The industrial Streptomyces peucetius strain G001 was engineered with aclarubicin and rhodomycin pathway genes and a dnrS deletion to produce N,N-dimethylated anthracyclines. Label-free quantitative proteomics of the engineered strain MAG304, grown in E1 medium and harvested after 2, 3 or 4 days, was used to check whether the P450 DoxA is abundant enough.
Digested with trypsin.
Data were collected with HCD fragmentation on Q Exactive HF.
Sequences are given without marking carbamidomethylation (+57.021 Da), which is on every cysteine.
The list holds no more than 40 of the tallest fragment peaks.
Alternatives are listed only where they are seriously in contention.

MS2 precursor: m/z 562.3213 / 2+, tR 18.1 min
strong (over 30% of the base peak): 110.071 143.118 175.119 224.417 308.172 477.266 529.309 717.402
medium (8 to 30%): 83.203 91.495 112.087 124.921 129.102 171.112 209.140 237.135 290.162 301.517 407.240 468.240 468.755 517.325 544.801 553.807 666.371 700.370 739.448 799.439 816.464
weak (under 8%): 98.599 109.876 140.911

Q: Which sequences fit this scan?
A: AVHVAESVRR (confidence 0.99)

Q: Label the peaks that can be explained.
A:
- immonium H, 110.07
- immonium R-17, 112.09
- a2, 143.12
- b2, 171.11
- y1, 175.12
- internal VH-28, 209.14
- internal VH, 237.14
- b3-18, 290.16
- b3, 308.17
- b4, 407.24
- y8-17(2+), 468.76
- y8(2+), 477.27
- y4, 517.33
- precursor-17(2+), 553.81
- y6-17, 700.37
- y6, 717.40
- y7-17, 799.44
- y7, 816.46

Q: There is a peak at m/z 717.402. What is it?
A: That peak, m/z 717.402, is y6: the last 6 residues (AESVRR), charge 1+.

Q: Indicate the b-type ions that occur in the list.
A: b2, b3 and b4.